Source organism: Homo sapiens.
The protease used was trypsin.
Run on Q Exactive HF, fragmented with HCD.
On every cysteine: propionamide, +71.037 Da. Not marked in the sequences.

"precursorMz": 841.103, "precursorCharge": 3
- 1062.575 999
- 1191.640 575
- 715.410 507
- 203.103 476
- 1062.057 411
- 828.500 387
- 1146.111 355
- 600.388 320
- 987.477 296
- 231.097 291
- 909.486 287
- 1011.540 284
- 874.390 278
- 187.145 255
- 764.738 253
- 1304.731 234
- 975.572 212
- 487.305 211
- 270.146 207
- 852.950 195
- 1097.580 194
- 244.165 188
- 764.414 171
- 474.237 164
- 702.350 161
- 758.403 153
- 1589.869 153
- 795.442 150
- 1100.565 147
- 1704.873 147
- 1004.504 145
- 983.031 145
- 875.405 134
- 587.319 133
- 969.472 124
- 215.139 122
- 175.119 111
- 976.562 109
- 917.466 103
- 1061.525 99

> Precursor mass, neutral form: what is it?
2520.287 Da [(m/z − 1.00728) × 3].

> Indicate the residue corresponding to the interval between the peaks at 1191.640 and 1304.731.
With a residue mass of 113.084, leucine or isoleucine (L/I) matches the gap of 113.091.

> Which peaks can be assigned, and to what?
ion	m/z
y2 +PK	244.165
y4 +SR	487.305
y5 +I	600.388
y6 +D	715.410
y7 +L	828.500
y8 +F	975.572
y9 +S	1062.575
y10 +E	1191.640
y11 +I	1304.731
y14 +GDL	1589.869
y14(2+)	795.442
y15 +D	1704.873
y15(2+)	852.950
y16(2+) +I	909.486
y17(2+) +F	983.031
y18(2+) +G	1011.540
y19(2+) +T	1062.057
y20(2+) +A	1097.580
y21(2+) +P	1146.111
b2 +TE	231.097
y10-H2O(2+)	587.319
y13-NH3(2+)	758.403
a2	203.103
int PAT	270.146
int PATGF	474.237

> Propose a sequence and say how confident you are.
TEPATGFIDGDLIESFLDISRPK
Certainty: 0.99
Close rivals: nothing close

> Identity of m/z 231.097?
The peak at m/z 231.097 is b2: the first 2 residues (TE), charge 1+.

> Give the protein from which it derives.
DNA damage-binding protein 1 (DDB1, Q16531), residues 1082 to 1104.

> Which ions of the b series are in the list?
b2.

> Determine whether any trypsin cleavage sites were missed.
No, none.